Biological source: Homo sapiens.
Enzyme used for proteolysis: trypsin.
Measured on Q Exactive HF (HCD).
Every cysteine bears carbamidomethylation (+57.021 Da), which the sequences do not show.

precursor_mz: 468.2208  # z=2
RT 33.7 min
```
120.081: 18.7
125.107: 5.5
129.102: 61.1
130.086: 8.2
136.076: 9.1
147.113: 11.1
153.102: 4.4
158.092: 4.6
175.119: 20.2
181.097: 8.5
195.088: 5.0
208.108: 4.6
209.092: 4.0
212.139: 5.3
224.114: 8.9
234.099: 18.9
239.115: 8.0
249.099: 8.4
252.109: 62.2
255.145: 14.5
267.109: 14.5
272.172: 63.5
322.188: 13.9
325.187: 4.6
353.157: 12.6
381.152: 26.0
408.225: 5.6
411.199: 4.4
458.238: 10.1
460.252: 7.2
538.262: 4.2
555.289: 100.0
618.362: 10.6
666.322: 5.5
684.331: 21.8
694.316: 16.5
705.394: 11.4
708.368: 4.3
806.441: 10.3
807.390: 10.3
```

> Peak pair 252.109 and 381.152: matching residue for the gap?
The distance between the peaks is 129.043, which fits the residue mass of glutamate (E), 129.043.

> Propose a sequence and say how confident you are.
* GGHEPGEPR, 0.99

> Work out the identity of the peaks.
175.119 [y_1], 272.172 [y_2], 458.238 [y_4], 555.289 [y_5], 684.331 [y_6], 411.199 [y_7++], 252.109 [b_3], 381.152 [b_4], 158.092 [y_1-NH3], 255.145 [y_2-NH3], 538.262 [y_5-NH3], 666.322 [y_6-H2O], 234.099 [b_3-H2O], 224.114 [a_3], 353.157 [a_4], 195.088 [internal-GH], 239.115 [internal-HE-CO], 249.099 [internal-HE-H2O], 267.109 [internal-HE]

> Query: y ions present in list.
y1, y2, y4, y5, y6 and y7.

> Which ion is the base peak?
The m/z 555.289 peak is y_5, meaning the last 5 residues (PGEPR), charge 1+.